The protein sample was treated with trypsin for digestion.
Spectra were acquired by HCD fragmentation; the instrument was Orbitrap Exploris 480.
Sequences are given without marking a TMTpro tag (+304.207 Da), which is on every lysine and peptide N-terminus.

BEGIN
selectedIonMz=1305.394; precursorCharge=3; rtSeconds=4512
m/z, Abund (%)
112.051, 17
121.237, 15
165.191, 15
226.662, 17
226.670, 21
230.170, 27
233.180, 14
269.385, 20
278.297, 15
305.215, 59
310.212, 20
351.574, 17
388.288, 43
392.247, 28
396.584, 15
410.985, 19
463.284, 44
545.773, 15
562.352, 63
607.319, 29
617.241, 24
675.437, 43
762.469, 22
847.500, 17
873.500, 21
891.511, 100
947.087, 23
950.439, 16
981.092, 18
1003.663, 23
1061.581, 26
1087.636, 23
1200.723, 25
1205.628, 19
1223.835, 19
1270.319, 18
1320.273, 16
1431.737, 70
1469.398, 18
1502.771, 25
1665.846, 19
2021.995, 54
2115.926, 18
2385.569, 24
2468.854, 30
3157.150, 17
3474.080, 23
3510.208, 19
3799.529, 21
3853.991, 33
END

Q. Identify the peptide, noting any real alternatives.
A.
1) SAVLSEPVLFLKPSTAYAPEGSPILMPAYTR, 0.99

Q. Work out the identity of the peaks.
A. 607.319 (y5) | 1061.581 (y9) | 1205.628 (y11) | 1431.737 (y13) | 1502.771 (y14) | 1665.846 (y15) | 2021.995 (y19) | 392.247 (b1) | 463.284 (b2) | 562.352 (b3) | 675.437 (b4) | 762.469 (b5) | 891.511 (b6) | 1087.636 (b8) | 1200.723 (b9) | 947.087 (b12++) | 873.500 (b6-H2O) | 310.212 (internal PVL) | 305.215 (whole tag)

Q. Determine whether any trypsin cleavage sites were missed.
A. No missed sites.

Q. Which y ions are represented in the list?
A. y5, y9, y11, y13, y14, y15 and y19.

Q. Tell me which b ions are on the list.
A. b1, b2, b3, b4, b5, b6, b8, b9 and b12.

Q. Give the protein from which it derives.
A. Oxaloacetate tautomerase FAHD1, mitochondrial (FAHD1, Q6P587), residues 33 to 63.